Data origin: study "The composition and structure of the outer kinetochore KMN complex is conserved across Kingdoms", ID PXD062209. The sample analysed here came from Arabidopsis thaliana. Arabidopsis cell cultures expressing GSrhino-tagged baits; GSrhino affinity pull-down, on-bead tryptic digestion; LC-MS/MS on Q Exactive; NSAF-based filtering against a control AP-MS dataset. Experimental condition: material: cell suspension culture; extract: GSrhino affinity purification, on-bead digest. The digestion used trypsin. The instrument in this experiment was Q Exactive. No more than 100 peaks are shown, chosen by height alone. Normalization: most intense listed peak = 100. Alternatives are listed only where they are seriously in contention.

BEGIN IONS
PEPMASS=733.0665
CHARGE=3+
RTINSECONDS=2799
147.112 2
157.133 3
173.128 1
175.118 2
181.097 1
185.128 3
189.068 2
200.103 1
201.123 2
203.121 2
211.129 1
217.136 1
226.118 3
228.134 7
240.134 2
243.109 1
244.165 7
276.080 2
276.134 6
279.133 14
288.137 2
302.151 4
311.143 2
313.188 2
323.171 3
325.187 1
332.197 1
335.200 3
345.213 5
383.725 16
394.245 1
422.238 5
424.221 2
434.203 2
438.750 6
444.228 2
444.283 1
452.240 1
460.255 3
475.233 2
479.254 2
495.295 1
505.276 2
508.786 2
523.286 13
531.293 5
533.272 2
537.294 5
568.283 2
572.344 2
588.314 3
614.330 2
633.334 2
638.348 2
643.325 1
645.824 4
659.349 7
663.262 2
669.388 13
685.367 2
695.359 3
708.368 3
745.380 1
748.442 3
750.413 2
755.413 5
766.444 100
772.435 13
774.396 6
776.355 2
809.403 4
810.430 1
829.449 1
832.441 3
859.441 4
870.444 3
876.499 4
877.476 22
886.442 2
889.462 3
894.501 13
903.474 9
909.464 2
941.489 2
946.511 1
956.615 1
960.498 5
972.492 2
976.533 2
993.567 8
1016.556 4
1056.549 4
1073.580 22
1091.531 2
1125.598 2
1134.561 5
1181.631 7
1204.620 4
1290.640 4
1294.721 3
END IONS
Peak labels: 147.112 y1+ +K, 244.165 y2+ +P, 345.213 y3+ +T, 444.283 y4+ +V, 572.344 y5+ +Q, 669.388 y6+ +P, 335.200 y6++, 766.444 y7+ +P, 383.725 y7++, 894.501 y8+ +Q, 993.567 y9+ +V, 1181.631 y11+ +GM, 1294.721 y12+ +L, 185.128 b2+ +AL, 332.197 b3+ +F, 460.255 b4+ +Q, 531.293 b5+ +A, 659.349 b6+ +Q, 772.435 b7+ +I, 903.474 b8+ +M, 1016.556 b9+ +L, 1073.580 b10+ +G, 1204.620 b11+ +M, 748.442 y7-H2O+, 876.499 y8-H2O+, 877.476 y8-NH3+, 438.750 y8-H2O++, 976.533 y9-NH3+, 755.413 b7-NH3+, 886.442 b8-NH3+, 1056.549 b10-NH3+, 157.133 a2+, 173.128 internal-VT-CO, 189.068 internal-GM, 200.103 internal-QA, 201.123 internal-VT, 226.118 internal-QP, 228.134 internal-VQ, 276.134 internal-FQ, 288.137 internal-GMV, 302.151 internal-MLG, 313.188 internal-AQI, 323.171 internal-QPP, 325.187 internal-VQP, 422.238 internal-VQPP, 444.228 internal-AQIM, 523.286 internal-PPQVT
What it could be:
#1 ALFQAQIMLGMVQPPQVTPK | very strong, 99%
Chemical formula: C100H165N25O26S2; Calculated monoisotopic mass: 2196.1799 Da; Precursor error: -1.0 ppm; Intensity explained: 73%; Observed mass: 2196.178 Da; Stretches of unproven order: A1-L2